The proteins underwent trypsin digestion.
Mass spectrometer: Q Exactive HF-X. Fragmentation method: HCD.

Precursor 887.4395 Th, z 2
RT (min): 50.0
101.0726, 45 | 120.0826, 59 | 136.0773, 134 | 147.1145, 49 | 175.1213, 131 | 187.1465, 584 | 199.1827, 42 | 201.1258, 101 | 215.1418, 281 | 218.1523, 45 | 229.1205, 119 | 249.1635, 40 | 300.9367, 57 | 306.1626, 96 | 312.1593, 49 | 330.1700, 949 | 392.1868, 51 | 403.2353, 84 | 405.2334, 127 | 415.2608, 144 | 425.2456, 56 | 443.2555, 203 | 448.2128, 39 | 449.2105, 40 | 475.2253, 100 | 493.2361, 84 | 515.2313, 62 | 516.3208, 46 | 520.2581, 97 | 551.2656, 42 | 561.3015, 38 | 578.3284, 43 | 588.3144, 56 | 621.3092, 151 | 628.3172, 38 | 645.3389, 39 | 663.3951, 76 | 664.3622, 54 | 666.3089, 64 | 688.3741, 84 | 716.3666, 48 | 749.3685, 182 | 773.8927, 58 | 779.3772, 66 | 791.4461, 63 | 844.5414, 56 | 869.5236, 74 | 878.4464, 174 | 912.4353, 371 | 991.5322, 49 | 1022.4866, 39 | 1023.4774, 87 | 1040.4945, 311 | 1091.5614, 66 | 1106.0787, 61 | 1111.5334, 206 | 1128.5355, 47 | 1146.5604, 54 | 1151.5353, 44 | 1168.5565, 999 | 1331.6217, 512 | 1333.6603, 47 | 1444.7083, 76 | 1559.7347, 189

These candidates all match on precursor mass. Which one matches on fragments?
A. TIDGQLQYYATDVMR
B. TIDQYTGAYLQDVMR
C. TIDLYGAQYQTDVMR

TIDLYGAQYQTDVMR, candidate C. For the b and y ions, the match counts are 9 for A, 8 for B and 17 for C.

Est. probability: 99%
Marked peaks: 101.0726 immonium Q; 136.0773 immonium Y; 175.1213 y_1; 187.1465 a_2; 201.1258 internal-ID-CO; 215.1418 b_2; 229.1205 internal-ID; 306.1626 y_2; 312.1593 b_3-H2O; 330.1700 b_3; 392.1868 internal-DLY; 405.2334 y_3; 415.2608 a_4; 425.2456 b_4-H2O; 443.2555 b_4; 448.2128 y_7-NH3 2+; 449.2105 internal-DLYG; 520.2581 y_4; 588.3144 b_5-H2O; 621.3092 y_5; 666.3089 y_11 2+; 716.3666 b_7-H2O; 749.3685 y_6; 912.4353 y_7; 1022.4866 y_8-H2O; 1023.4774 y_8-NH3; 1040.4945 y_8; 1111.5334 y_9; 1151.5353 y_10-NH3; 1168.5565 y_10; 1331.6217 y_11; 1444.7083 y_12; 1559.7347 y_13